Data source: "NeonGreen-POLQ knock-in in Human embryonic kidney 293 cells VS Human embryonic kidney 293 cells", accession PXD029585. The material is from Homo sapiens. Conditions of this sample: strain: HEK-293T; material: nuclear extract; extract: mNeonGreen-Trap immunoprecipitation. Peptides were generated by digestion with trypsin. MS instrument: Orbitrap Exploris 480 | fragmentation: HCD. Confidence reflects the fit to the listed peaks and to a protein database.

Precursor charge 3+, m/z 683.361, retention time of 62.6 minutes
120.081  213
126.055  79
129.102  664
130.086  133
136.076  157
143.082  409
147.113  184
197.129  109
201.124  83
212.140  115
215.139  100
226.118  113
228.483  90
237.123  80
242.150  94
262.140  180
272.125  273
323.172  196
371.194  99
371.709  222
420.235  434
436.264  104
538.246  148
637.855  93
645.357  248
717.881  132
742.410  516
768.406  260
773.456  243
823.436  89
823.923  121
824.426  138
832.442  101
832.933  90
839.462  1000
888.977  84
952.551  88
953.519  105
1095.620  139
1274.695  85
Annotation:
120.08 → imm(F)
129.10 → y1-H2O+
130.09 → y1-NH3+
143.08 → b2+
147.11 → y1+
262.14 → y2+
272.13 → b3+
371.19 → internal ELQ
538.25 → y4+
717.88 → y12++
768.41 → y13++
823.44 → y14-H2O++
823.92 → y14-NH3++
824.43 → y14-NH3++ 13C
832.44 → y14++
888.98 → y15++
What it could be: {"AAELQTGLETNRLIFEDK": "90%"}
Mods: none | Elemental formula: C89H146N24O31 | Theoretical neutral mass: 2047.0586 Da | Matched intensity: 41% | Source protein: Centrosomal protein of 57 kDa (CEP57, Q86XR8) | Residues: 231-248 | Measured neutral mass: 2047.061 Da
Probably co-isolated: VKPTFSLPPQLPPPVNTSK (3+), giving y6+ 645.36, y7+ 742.41, b7+ 773.46, y8+ 839.46, y9+ 952.55, b10+ 1095.62